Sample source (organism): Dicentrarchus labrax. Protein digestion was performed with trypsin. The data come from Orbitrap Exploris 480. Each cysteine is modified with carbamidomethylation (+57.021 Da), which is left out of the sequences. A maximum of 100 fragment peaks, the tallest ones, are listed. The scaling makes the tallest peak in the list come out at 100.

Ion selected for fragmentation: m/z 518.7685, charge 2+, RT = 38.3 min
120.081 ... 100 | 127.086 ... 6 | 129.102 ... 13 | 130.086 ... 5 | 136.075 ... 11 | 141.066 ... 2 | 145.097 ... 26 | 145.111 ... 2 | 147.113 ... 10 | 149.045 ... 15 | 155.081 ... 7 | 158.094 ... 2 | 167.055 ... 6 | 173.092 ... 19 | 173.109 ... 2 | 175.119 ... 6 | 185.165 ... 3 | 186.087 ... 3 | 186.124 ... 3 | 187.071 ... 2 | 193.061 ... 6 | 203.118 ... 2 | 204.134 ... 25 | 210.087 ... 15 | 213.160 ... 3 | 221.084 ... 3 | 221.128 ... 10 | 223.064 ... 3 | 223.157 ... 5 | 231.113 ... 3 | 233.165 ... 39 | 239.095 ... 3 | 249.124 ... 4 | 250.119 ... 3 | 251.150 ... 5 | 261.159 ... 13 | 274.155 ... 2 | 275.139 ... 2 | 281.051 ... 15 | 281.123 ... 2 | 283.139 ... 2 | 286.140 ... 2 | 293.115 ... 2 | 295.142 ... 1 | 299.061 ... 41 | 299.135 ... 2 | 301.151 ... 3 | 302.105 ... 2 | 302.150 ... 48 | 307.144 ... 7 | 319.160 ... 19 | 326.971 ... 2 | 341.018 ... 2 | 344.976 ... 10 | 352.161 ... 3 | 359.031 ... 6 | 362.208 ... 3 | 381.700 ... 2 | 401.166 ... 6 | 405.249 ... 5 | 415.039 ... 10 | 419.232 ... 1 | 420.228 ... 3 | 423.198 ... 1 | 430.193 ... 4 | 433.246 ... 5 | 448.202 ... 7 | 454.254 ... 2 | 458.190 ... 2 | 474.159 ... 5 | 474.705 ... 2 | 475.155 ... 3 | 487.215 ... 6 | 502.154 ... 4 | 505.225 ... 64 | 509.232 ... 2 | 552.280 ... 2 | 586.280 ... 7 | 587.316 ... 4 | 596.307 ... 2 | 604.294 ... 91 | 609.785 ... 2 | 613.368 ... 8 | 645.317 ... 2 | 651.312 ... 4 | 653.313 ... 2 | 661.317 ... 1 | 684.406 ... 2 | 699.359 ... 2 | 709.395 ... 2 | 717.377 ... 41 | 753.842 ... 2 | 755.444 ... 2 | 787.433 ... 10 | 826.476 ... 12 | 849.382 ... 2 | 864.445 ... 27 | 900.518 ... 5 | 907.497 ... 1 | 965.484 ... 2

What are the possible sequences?
ATFIVGEDGK
Confidence in the match: 99%

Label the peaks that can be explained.
120.08 F immonium | 129.10 y1-H2O | 130.09 y1-NH3 | 145.10 a2 | 147.11 y1 | 155.08 b2-H2O | 173.09 b2 | 185.17 int. IV-CO | 186.12 y2-H2O | 187.07 int. GE | 204.13 y2 | 213.16 int. IV | 221.13 int. TF-CO | 231.11 int. TF-H2O | 233.17 int. FI-CO | 249.12 int. TF | 261.16 int. FI | 286.14 int. VGE | 301.15 y3-H2O | 302.15 b3-H2O | 319.16 y3 | 362.21 int. TFI | 401.17 int. VGED | 405.25 a4 | 430.19 y4-H2O | 433.25 b4 | 448.20 y4 | 487.22 y5-H2O | 505.23 y5 | 586.28 y6-H2O | 604.29 y6 | 717.38 y7 | 864.45 y8

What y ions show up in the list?
y1, y2, y3, y4, y5, y6, y7 and y8.

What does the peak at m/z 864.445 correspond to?
m/z 864.445: y8, the last 8 residues (FIVGEDGK), charge 1+.